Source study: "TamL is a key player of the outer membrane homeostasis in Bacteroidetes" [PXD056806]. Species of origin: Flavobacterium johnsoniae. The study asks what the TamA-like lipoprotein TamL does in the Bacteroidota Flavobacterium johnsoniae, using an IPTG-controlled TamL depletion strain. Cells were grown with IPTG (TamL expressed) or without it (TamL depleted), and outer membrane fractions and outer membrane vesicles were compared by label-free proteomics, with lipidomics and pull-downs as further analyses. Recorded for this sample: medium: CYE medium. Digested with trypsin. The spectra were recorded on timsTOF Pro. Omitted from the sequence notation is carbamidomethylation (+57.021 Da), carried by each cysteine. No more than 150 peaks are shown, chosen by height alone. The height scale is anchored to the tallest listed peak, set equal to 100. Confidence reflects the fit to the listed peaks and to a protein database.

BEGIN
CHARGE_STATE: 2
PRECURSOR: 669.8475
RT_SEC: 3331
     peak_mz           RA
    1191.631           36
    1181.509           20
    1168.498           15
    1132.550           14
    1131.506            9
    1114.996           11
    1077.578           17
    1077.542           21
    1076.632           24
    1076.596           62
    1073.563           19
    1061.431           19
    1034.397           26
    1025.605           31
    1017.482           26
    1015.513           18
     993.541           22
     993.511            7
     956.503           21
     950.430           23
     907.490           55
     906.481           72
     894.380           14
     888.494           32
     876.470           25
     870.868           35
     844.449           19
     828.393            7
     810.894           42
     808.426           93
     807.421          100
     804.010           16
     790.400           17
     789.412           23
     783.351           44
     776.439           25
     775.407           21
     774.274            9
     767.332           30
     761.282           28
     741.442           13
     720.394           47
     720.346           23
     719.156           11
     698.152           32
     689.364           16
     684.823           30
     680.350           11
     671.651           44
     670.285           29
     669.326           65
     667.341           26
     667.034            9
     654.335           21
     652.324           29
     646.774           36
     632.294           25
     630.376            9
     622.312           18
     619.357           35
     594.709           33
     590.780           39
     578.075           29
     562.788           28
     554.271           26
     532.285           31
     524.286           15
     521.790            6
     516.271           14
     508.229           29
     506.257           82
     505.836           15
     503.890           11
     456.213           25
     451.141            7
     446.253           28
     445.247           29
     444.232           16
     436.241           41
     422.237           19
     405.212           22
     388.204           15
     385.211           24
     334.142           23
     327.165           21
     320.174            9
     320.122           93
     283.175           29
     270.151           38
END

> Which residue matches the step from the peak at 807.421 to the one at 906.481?
A gap of 99.060 fits valine (V), residue mass 99.068.

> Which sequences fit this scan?
FDGIVSTITSNGK
Assignment confidence: near certain, 99%
Other candidates: none close

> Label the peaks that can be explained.
405.212 = y4 | 506.257 = y5 | 720.394 = y7 | 807.421 = y8 | 906.481 = y9 | 1076.596 = y11 | 1191.631 = y12 | 320.122 = b3 | 532.285 = b5 | 720.346 = b7 | 789.412 = y8-H2O | 790.400 = y8-NH3 | 888.494 = y9-H2O | 385.211 = DGIV internal | 808.426 = y8 isotope | 907.490 = y9 isotope